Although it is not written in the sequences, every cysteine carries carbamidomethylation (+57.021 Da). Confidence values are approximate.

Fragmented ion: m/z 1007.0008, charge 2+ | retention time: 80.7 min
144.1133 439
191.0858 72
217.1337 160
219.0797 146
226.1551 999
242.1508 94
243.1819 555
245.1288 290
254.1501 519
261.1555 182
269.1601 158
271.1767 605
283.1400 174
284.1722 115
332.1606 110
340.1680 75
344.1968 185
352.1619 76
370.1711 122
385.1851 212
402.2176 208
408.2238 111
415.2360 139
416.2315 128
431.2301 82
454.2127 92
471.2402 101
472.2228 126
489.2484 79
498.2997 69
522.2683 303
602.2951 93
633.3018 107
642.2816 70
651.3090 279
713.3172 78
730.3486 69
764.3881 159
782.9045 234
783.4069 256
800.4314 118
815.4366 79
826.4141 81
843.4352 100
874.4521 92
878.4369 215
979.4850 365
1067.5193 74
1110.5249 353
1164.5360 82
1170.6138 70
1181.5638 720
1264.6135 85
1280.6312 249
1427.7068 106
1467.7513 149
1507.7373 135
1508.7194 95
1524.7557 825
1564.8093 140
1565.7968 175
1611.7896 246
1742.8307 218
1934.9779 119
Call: K[Carbamyl]VMSPFVAMTNIENFNK (prob. 0.85)
Mods: carbamylation on K1
Formula: C89H141N23O26S2
Monoisotopic mass: 2011.9860 Da
Bond coverage: 14 of 16
Protein: Calponin-homology (CH) domain-containing protein (DPMN_010357, A0A9D4S1G5)
Location: 90-106
Measured neutral mass: 2011.987 Da
Residues whose order the peaks leave open: K1-V2, N16-K17
Fragment assignments: 144.1133 a1 | 191.0858 MS-CO internal | 217.1337 PF-CO internal | 219.0797 MS internal | 243.1819 a2 | 245.1288 PF internal | 254.1501 b2-NH3 | 261.1555 y2 | 271.1767 b2 | 332.1606 SPF internal | 344.1968 PFV internal | 402.2176 b3 | 408.2238 y3 | 415.2360 PFVA internal | 431.2301 SPFV internal | 471.2402 b4-H2O | 472.2228 b4-NH3 | 489.2484 b4 | 522.2683 y4 | 633.3018 y5-H2O | 651.3090 y5 | 764.3881 y6 | 878.4369 y7 | 979.4850 y8 | 1110.5249 y9 | 1164.5360 y10-NH3 | 1181.5638 y10 | 1280.6312 y11 | 1427.7068 y12 | 1507.7373 y13-NH3 | 1524.7557 y13 | 1611.7896 y14 | 1742.8307 y15

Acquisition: The material is from Dreissena polymorpha. The study looks for immune proteins of the zebra mussel Dreissena polymorpha by exposing pooled hemolymph ex vivo for 4 h to the protozoan Cryptosporidium parvum or to RNA poly I:C (a virus mimic), against unexposed controls. Hemocytes and plasma were analysed separately by label-free shotgun proteomics, with five replicates per condition and compartment. Proteins were proteolysed with trypsin. MS used: Q Exactive HF.